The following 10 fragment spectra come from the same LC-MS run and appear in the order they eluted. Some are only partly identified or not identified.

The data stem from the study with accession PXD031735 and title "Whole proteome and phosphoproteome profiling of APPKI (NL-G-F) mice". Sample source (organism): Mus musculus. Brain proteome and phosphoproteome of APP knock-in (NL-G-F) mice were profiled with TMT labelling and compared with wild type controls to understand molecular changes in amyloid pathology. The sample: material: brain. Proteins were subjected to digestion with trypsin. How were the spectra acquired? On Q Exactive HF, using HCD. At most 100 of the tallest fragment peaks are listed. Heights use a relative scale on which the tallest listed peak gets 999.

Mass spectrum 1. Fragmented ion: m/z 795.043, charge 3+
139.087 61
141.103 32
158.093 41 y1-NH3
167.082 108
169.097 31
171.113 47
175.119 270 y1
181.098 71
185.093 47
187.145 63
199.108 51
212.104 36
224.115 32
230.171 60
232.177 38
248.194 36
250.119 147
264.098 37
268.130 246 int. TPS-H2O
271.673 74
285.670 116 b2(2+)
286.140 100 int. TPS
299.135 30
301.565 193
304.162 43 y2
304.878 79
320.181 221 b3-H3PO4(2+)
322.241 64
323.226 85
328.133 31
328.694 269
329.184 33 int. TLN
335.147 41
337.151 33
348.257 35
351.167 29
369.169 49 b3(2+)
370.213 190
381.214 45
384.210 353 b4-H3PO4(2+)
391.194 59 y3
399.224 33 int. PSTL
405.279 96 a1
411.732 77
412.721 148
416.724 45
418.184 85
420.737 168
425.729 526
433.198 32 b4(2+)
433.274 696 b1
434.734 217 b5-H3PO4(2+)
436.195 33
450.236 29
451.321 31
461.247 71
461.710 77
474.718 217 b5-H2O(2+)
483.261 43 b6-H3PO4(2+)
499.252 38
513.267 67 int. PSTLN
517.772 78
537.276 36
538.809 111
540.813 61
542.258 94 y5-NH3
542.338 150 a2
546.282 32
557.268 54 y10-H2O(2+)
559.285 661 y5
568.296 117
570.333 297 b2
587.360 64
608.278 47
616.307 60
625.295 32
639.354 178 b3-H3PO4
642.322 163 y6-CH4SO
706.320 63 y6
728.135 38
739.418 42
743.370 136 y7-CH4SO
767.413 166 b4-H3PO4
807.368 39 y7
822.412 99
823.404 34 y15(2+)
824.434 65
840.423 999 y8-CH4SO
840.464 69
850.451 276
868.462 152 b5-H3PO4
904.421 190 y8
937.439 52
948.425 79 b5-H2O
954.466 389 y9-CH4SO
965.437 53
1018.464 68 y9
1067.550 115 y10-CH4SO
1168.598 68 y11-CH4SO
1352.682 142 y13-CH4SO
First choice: [TMTpro]-QHS[Phospho]QTPSTLNPTM[Oxidation]PASER at M+1
How sure: 99%
Theoretical neutral mass: 2381.1007 Da
Taxon: Mus musculus
Order taken from the database: T5-L9, P14-A15

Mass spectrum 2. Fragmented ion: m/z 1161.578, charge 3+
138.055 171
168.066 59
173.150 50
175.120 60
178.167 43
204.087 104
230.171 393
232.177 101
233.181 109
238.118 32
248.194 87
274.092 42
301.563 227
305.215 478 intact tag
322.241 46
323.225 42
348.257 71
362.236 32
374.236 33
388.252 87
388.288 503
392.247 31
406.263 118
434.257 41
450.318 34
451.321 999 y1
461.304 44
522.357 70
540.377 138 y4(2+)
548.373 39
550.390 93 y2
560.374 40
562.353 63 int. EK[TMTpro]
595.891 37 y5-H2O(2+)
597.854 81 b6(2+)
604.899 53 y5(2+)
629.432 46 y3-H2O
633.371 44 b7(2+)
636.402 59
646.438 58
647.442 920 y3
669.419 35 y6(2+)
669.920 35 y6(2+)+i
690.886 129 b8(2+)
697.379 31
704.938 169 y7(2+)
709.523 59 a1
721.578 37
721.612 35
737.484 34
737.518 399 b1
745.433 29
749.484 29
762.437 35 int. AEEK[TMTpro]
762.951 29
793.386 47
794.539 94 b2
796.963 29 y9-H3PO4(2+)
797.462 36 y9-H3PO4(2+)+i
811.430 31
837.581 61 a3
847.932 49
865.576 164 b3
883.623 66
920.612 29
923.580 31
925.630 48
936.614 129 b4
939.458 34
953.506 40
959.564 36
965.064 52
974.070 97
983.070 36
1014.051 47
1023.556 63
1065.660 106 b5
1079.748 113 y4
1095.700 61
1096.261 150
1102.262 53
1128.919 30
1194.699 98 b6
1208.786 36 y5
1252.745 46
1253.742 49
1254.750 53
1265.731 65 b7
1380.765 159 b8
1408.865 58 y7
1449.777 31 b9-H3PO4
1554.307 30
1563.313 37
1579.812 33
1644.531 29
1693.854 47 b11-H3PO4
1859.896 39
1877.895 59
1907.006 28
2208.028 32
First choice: [TMTpro]-K[TMTpro]GAAEEADS[Phospho]EDS[Phospho]DAEEK[TMTpro]PVK[TMTpro] at M+1
How sure: 99%
Theoretical neutral mass: 3480.7056 Da
Taxon: Mus musculus
Order taken from the database: S9-D13

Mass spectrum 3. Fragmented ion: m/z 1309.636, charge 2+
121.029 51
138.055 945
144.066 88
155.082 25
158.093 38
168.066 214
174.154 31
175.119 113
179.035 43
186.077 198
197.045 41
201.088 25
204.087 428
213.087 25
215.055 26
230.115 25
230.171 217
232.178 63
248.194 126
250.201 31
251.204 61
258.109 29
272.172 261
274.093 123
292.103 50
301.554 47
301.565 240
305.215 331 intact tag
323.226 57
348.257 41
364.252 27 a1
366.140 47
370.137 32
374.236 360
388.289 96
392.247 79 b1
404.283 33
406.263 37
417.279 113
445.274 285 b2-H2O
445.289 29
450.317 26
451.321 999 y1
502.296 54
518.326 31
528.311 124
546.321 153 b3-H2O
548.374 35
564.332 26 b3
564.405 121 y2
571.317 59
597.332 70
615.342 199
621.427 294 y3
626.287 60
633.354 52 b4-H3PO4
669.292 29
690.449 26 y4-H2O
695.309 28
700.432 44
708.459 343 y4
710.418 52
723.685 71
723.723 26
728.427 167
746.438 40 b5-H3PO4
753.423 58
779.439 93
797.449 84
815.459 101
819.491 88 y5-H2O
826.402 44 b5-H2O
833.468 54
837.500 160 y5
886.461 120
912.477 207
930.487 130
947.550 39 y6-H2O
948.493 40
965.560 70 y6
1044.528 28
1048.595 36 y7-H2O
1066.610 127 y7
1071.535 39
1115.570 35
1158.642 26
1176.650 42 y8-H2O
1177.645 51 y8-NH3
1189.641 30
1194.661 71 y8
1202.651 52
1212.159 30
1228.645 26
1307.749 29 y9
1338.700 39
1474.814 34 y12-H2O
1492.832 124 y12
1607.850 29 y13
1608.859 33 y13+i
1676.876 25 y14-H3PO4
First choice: [TMTpro]-SATS[Phospho]LS[Phospho]N[Deamidated]GGAIQTQESGIK[TMTpro]
How sure: 90%
Theoretical neutral mass: 2617.2535 Da
Taxon: Mus musculus
Order taken from the database: A2-T3, S4-S6, G8-A10

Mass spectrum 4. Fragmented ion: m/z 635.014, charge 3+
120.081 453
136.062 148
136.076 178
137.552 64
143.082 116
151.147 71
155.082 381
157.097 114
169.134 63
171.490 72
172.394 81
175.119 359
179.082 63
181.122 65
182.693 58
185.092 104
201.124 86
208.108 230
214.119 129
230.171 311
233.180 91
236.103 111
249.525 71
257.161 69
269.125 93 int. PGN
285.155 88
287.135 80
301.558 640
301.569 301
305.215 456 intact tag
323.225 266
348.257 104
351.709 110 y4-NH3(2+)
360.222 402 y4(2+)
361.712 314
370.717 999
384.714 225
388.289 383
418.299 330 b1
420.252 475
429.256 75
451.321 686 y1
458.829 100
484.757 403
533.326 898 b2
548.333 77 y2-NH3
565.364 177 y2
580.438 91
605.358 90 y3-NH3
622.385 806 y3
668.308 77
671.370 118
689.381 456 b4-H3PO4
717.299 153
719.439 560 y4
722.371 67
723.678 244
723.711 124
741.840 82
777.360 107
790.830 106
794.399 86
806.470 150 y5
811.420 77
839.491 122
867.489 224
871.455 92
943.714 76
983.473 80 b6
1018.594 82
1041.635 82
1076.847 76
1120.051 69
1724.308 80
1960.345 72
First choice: [TMTpro]-LDSS[Phospho]PVLSPGNK[TMTpro] at M+1
How sure: 80%
Alternatives: [TMTpro]-LDS[Phospho]SPVLSPGNK[TMTpro] at M+1 20%
Taxon: Mus musculus

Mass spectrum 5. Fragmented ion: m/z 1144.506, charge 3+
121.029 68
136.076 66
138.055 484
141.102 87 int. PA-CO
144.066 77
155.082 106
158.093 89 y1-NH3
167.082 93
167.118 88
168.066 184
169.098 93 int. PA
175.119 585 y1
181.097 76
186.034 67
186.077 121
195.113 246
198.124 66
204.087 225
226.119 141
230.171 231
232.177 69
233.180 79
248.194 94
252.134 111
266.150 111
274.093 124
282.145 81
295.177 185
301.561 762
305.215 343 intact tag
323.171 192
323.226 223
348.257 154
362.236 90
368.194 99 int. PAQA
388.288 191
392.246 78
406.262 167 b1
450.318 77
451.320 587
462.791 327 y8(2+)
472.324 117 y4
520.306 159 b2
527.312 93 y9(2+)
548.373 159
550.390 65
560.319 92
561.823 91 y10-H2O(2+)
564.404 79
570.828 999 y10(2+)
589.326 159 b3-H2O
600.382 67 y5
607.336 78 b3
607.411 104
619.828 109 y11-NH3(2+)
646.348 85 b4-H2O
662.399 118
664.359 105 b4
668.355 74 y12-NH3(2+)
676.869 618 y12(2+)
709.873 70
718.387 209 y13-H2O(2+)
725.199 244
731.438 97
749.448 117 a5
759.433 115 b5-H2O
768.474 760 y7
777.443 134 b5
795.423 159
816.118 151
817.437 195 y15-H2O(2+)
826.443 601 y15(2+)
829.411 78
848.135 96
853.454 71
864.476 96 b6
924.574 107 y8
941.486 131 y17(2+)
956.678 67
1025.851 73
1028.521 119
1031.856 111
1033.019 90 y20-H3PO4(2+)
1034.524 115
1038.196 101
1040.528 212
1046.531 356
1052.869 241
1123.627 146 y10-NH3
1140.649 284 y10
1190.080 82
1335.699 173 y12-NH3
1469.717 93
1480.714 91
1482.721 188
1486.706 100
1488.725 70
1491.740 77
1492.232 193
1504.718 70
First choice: [TMTpro]-TNSGISS[Phospho]AS[Phospho]GGS[Phospho]TEPTTPDSERPAQALLR
How sure: 35%
Alternatives: [TMTpro]-TNSGISS[Phospho]AS[Phospho]GGSTEPTT[Phospho]PDSERPAQALLR 35%

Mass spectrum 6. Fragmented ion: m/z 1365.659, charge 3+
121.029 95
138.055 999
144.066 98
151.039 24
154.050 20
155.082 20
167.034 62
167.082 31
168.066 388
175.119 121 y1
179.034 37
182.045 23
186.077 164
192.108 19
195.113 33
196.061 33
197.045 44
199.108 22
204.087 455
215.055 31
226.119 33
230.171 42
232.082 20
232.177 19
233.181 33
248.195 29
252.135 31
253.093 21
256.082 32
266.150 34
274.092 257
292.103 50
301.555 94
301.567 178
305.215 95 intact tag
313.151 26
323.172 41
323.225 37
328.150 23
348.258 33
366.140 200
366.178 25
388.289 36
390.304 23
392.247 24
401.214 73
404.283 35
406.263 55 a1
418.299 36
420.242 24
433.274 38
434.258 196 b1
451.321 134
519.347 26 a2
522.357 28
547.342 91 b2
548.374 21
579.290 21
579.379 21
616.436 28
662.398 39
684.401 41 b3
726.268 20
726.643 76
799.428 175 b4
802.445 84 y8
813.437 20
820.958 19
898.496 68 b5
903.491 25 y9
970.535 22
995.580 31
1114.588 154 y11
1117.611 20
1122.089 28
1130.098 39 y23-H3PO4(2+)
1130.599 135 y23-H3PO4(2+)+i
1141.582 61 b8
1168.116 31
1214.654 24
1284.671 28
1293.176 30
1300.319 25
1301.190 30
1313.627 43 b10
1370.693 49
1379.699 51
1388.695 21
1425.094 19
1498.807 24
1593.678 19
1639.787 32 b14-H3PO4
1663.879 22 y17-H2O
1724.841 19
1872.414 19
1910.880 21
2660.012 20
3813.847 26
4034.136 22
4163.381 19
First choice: [TMTpro]-EIHDVAGDGDSLGS[Phospho]PGPTRS[Phospho]PSLGNVPNTPASTISAR at M+1
How sure: 40%
Alternatives: [TMTpro]-EIHDVAGDGDSLGS[Phospho]PGPTRSPS[Phospho]LGNVPNTPASTISAR at M+1 25%; [TMTpro]-EIHDVAGDGDS[Phospho]LGSPGPTRS[Phospho]PSLGNVPNTPASTISAR at M+1 10%; [TMTpro]-EIHDVAGDGDS[Phospho]LGSPGPTRSPS[Phospho]LGNVPNTPASTISAR at M+1 5%

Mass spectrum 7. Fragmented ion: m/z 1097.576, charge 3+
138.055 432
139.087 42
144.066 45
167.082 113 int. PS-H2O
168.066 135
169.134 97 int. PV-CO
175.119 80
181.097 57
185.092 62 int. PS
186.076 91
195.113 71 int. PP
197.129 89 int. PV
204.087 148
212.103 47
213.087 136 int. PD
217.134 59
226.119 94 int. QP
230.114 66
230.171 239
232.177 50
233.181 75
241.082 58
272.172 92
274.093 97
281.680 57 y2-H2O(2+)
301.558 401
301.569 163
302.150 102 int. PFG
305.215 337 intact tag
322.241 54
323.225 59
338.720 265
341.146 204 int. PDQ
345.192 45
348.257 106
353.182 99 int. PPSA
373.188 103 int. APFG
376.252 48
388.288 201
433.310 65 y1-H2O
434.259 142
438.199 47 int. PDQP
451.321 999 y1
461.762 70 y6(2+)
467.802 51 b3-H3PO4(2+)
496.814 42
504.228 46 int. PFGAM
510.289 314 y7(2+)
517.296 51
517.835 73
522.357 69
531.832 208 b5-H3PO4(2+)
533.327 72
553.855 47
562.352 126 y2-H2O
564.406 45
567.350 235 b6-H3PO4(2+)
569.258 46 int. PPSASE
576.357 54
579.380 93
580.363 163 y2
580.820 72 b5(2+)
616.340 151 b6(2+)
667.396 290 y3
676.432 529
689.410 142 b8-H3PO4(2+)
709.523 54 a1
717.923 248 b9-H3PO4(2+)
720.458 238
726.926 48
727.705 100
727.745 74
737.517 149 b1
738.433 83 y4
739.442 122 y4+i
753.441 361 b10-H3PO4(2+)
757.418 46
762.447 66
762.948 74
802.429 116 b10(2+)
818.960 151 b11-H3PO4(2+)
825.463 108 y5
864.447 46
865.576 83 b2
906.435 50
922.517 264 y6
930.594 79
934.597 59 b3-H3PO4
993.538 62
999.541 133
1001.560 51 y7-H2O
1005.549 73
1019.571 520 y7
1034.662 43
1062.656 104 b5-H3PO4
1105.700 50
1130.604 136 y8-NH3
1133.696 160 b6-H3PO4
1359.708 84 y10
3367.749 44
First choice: [TMTpro]-K[TMTpro]QS[Phospho]GAAPFGAMPVPDQPPSASEK[TMTpro] at M+1
How sure: 99%
Theoretical neutral mass: 3288.7036 Da
Taxon: Mus musculus
Order taken from the database: S3-A5, P7-A10, M11-V13, P14-Q16

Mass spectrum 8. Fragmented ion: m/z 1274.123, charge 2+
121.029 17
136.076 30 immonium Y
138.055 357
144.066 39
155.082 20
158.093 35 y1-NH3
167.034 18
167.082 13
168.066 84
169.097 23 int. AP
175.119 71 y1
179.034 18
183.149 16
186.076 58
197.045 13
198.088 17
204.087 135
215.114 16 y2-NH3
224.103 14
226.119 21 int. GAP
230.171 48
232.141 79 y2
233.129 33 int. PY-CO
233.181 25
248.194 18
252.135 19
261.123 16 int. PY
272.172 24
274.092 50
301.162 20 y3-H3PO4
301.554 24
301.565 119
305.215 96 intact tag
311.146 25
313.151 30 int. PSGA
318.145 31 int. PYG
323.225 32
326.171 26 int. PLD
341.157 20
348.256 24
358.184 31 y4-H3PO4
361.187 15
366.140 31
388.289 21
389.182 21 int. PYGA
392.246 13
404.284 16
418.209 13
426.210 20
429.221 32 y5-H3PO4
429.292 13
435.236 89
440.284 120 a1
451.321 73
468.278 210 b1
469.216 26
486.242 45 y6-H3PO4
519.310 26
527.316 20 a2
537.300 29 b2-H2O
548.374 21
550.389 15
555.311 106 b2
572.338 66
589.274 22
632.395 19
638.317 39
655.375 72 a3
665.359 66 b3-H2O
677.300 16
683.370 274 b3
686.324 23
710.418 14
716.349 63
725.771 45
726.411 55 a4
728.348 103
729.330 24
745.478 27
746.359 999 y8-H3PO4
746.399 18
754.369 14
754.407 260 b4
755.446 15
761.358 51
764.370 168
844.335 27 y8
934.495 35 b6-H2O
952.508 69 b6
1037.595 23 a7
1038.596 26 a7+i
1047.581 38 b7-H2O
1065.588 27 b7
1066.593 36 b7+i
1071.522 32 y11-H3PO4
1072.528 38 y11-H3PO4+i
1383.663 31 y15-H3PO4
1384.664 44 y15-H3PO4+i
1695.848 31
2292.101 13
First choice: [TMTpro]-YSQAPTLPSGAPLDPYGAGS[Phospho]GR at M+1
How sure: 95%
Theoretical neutral mass: 2545.2175 Da
Taxon: Mus musculus
Order taken from the database: P5-T6, P8-D14, P15-S20

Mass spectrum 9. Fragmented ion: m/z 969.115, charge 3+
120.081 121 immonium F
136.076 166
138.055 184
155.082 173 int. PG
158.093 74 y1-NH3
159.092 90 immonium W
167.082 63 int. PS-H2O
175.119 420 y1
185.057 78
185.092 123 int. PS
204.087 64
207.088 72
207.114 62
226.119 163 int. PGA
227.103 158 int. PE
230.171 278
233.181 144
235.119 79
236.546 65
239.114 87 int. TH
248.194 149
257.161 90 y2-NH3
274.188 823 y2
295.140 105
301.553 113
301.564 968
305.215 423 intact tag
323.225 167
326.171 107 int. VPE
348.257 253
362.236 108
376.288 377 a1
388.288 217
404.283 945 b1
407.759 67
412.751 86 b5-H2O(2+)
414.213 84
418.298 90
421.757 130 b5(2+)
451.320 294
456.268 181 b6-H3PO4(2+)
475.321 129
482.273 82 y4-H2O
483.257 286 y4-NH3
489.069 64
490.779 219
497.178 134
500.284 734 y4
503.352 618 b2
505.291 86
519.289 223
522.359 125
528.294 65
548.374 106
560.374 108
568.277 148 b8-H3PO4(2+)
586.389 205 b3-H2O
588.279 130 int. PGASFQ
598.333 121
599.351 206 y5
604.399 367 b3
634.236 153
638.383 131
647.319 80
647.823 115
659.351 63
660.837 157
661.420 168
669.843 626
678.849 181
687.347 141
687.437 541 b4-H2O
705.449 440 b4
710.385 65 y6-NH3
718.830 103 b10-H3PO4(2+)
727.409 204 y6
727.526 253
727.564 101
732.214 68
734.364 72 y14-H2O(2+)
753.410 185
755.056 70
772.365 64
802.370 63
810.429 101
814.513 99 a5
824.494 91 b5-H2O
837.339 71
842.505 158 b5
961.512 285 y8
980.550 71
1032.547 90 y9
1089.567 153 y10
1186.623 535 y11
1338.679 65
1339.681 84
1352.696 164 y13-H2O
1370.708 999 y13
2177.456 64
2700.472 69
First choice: [TMTpro]-VVTTHS[Phospho]S[Phospho]GWDPSPGASFQVPEVR at M+1
How sure: 65%
Alternatives: [TMTpro]-VVTTHS[Phospho]SGWDPS[Phospho]PGASFQVPEVR at M+1 35%
Taxon: Mus musculus

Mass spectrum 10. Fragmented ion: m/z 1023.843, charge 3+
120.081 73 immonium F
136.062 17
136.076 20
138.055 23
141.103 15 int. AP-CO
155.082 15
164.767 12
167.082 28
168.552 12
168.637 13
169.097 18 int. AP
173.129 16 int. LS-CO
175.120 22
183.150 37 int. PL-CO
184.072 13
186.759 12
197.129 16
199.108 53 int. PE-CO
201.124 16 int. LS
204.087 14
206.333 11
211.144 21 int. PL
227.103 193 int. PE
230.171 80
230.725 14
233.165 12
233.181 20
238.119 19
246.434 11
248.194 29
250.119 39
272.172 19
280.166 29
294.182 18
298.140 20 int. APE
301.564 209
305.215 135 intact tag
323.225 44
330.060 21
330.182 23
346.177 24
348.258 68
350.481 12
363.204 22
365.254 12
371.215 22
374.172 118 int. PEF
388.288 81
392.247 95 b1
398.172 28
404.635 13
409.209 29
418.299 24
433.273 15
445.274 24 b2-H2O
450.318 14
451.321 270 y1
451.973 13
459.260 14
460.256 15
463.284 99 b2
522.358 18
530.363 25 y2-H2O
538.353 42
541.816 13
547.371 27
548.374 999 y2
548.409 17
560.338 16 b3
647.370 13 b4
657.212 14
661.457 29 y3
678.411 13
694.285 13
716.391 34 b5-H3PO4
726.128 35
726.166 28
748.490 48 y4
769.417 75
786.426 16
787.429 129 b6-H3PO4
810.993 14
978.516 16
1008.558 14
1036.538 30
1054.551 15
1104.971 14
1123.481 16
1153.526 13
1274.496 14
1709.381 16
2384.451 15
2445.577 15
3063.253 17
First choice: [TMTpro]-SAPSS[Phospho]APST[Phospho]PLSTDAPEFLSIPK[TMTpro] at M+1
How sure: 40%
Alternatives: [TMTpro]-SAPSS[Phospho]APSTPLS[Phospho]TDAPEFLSIPK[TMTpro] at M+1 10%; [TMTpro]-SAPSS[Phospho]APS[Phospho]TPLSTDAPEFLSIPK[TMTpro] at M+1 10%; [TMTpro]-SAPSS[Phospho]APSTPLST[Phospho]DAPEFLSIPK[TMTpro] at M+1 5%